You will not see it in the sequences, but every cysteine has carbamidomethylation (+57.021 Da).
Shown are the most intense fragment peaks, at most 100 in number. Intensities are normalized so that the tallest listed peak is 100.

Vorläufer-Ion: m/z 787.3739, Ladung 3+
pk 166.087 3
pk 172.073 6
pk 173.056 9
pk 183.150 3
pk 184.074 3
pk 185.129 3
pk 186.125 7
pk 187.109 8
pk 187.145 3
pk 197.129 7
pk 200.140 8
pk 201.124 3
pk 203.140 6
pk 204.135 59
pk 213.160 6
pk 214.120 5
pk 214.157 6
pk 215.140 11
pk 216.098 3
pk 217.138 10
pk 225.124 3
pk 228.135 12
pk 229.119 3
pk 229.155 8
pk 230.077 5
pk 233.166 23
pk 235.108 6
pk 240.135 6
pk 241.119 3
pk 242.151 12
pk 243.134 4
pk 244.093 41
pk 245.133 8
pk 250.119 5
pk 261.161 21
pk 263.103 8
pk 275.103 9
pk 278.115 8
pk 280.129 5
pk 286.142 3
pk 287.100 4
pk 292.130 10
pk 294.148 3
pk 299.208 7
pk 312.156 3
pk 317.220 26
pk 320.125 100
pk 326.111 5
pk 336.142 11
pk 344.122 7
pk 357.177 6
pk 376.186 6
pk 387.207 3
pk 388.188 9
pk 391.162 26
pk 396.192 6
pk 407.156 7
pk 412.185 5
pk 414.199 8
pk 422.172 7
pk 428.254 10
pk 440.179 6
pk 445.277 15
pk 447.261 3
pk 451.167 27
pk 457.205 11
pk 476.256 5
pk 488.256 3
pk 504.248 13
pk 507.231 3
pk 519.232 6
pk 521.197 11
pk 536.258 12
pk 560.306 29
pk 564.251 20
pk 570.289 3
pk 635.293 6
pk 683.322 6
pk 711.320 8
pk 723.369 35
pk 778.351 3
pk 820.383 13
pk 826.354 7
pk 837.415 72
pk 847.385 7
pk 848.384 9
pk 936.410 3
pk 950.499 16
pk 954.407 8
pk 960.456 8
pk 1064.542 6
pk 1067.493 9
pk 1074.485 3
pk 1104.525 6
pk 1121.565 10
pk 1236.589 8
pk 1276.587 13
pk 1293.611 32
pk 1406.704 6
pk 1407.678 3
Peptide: DGFMLFDQIGDGNINYDQIGK
Assignment confidence: firm, 99%
Next best: none in contention
PTMs: none; Formula: C104H154N26O35S; Theoretical neutral mass: 2359.0791 Da; Bond coverage: 18 of 20; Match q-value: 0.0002; Species: Nematostella vectensis; Residues the ladder does not order: D1-G2, G20-K21
Identified fragments: 320.125 [b3] | 837.415 [y7] | 204.135 [y2] | 244.093 [DQ internal] | 723.369 [y6] | 1293.611 [y12] | 560.306 [y5] | 451.167 [b4] | 391.162 [FDQ internal] | 317.220 [y3] | 233.166 [LF-28 internal] | 261.161 [LF internal] | 564.251 [b5] | 950.499 [y8] | 445.277 [y4] | 1276.587 [y12-17] | 504.248 [LFDQ internal] | 820.383 [y7-17] | 228.135 [NI internal] | 536.258 [a5] | 242.151 [QI internal] | 336.142 [GFM internal] | 428.254 [y4-17] | 217.138 [ML-28 internal] | 292.130 [a3] | 1121.565 [y10] | 173.056 [b2] | 1067.493 [b9] | 711.320 [b6] | 954.407 [b8] | 263.103 [FD internal] | 245.133 [ML internal] | 278.115 [NY internal] | 200.140 [NI-28 internal] | 187.109 [y2-17] | 414.199 [DQIG internal] | 1236.589 [y11] | 407.156 [YDQ internal] | 186.125 [y2-18] | 826.354 [b7] | 344.122 [GDGN internal] | 299.208 [y3-18] | 172.073 [GN internal] | 357.177 [DQI internal] | 214.157 [QI-28 internal] | 235.108 [FD-28 internal] | 683.322 [a6] | 1064.542 [y9] | 1406.704 [y13] | 376.186 [LFD internal] | 250.119 [NY-28 internal] | 230.077 [GDG internal] | 287.100 [DGN internal] | 507.231 [MLFD internal] | 286.142 [IGD internal] | 216.098 [DQ-28 internal]

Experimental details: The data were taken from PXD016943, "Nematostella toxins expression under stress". This sample is of Nematostella vectensis origin. Sample conditions: material: whole polyps (3 females pooled); strain: North Carolina population; treatment: control (20 °C, normal conditions). For digestion, trypsin was used. Fragmentation was carried out by HCD, with Q Exactive as the instrument.